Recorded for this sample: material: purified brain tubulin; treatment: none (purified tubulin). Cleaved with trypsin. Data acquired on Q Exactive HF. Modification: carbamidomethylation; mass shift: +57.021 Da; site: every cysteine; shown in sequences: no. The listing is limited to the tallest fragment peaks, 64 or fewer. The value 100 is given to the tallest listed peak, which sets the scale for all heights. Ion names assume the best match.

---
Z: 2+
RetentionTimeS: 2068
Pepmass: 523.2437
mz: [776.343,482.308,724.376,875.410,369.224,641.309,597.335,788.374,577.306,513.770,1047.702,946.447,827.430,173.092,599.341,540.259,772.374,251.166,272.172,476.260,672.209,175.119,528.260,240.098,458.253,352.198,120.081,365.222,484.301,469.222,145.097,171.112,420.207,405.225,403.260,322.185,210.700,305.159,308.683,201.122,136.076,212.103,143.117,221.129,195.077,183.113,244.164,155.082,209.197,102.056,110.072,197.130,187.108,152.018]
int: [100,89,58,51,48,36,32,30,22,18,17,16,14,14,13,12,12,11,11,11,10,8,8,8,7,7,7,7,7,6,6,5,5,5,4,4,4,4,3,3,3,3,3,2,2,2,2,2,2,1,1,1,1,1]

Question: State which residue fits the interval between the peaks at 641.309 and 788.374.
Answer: Spacing 147.065 -> phenylalanine (F), residue mass 147.068.

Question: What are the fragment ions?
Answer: 724.376 y6-64, 641.309 y5, 788.374 y6, 577.306 y5-64, 540.259 y4, 476.260 y4-64, 175.119 y1, 240.098 b2-18, 120.081 immonium F, 469.222 y3, 405.225 y3-64, 322.185 y2, 305.159 y2-17, 102.056 a1

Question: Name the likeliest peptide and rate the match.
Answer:
#1 EQFTAM[+15.9949]FR [99%]

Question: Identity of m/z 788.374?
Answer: At m/z 788.374: y6, corresponding to the last 6 residues (FTAMFR), charge 1+.

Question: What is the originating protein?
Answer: Tubulin beta-4A chain (TUBB4A, Q3ZBU7), residues 383 to 390; it is shared, with other genes numbering 5.

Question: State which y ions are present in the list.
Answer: y1, y2, y3, y4, y5 and y6.

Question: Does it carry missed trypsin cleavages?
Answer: No site was missed.